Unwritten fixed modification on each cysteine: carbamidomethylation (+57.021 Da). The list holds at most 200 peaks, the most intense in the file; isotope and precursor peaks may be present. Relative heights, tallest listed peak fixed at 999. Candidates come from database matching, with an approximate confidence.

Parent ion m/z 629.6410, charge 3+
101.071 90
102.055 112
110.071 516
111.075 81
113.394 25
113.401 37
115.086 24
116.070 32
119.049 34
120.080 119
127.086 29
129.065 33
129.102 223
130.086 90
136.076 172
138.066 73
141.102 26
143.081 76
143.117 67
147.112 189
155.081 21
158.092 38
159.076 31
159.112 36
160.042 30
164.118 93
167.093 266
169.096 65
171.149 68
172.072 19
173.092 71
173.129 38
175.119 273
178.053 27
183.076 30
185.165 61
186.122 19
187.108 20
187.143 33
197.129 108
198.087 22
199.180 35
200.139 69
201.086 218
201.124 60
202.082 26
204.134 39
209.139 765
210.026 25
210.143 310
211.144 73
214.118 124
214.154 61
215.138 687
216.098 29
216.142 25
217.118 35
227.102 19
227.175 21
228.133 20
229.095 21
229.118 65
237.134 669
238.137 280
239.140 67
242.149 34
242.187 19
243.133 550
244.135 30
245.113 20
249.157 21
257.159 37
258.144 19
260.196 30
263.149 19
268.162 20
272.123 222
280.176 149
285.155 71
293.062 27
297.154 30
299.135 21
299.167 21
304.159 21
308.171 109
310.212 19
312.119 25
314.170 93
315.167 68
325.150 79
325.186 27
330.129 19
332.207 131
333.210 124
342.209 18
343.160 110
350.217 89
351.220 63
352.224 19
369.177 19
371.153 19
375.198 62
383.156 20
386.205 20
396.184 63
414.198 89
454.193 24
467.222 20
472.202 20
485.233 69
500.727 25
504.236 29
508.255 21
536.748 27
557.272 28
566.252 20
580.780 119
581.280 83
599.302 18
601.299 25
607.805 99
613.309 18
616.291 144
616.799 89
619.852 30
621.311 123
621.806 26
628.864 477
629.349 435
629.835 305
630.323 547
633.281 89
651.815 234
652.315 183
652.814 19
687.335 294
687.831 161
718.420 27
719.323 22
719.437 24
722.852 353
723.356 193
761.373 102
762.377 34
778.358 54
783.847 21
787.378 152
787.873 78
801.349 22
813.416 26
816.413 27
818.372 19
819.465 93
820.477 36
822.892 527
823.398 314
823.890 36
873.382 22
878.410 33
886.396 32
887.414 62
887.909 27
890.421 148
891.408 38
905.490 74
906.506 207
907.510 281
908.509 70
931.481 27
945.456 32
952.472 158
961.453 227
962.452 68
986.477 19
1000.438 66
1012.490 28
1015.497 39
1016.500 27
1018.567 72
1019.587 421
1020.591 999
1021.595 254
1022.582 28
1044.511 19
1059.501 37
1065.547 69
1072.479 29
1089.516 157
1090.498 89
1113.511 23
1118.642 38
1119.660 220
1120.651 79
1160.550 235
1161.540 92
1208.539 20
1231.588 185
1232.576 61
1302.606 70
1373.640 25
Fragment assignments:
* 101.071 = immonium Q
* 102.055 = immonium E
* 158.092 = y1-NH3
* 175.119 = y1
* 214.118 = internal AAA
* 215.138 = a2
* 216.142 = a2 13C
* 243.133 = b2
* 244.135 = b2 13C
* 272.123 = internal AEA
* 285.155 = internal AAAA
* 304.159 = y2
* 312.119 = internal EAE-H2O
* 314.170 = b3
* 330.129 = internal EAE
* 343.160 = internal AEAA
* 375.198 = y3
* 504.236 = y4
* 536.748 = y9-NH3++
* 580.780 = y10++
* 581.280 = y10++ 13C
* 616.291 = y11++
* 633.281 = y5
* 651.815 = y12++
* 652.315 = y12++ 13C
* 652.814 = y12++ 13C2
* 687.335 = y13++
* 687.831 = y13++ 13C
* 722.852 = y14++
* 723.356 = y14++ 13C
* 761.373 = y6
* 762.377 = y6 13C
* 787.378 = y15++
* 787.873 = y15++ 13C
* 822.892 = y16++
* 823.398 = y16++ 13C
* 878.410 = y17-H2O++
* 887.414 = y17++
* 887.909 = y17++ 13C
* 890.421 = y7
* 961.453 = y8
* 962.452 = y8 13C
* 1072.479 = y9-NH3
* 1089.516 = y9
* 1160.550 = y10
* 1231.588 = y11
Suggested sequence: LEAEAAAAAQAEKEEAER 0.99
PTMs: none
Monoisotopic mass: 1885.9017 Da
Backbone bonds with an ion: 17 of 17
Protein match: Uncharacterized abhydrolase domain-containing protein DDB_G0269086 (DDB_G0269086, Q55EQ3)
Residues: 590-607
Neutral mass: 1885.901 Da
Order not shown by the fragments: none

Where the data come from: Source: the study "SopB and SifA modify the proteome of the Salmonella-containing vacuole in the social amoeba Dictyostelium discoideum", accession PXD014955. The study covers Dictyostelium discoideum and Salmonella enterica subsp. enterica serovar Typhimurium str. 14028S. Experimental condition: fraction: gel slice 3. The digestion used trypsin. Precursors were fragmented using HCD; instrument: Q Exactive.